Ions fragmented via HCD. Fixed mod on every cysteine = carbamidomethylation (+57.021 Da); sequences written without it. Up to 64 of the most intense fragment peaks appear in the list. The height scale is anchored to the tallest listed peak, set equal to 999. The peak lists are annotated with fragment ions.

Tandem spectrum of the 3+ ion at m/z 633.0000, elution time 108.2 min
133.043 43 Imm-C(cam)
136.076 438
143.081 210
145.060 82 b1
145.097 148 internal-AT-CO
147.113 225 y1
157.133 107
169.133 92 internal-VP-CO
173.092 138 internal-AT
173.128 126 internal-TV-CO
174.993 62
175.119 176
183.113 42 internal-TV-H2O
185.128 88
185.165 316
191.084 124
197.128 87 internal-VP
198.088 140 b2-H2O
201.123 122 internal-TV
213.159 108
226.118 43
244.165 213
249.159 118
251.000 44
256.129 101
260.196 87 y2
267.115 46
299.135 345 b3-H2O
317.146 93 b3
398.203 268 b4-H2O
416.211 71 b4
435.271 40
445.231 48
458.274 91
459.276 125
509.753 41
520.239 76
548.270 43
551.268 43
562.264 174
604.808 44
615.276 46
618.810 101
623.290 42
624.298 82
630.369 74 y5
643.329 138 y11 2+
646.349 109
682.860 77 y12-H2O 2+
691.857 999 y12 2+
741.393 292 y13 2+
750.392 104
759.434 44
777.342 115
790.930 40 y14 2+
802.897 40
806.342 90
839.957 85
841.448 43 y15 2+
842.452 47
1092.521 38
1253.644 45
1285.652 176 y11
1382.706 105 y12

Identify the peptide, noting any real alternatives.
[Carbamyl]-TATVVPPSGREEPCLLK
How sure: very strong, 99%

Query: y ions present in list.
y1, y2, y5, y11, y12, y13, y14 and y15.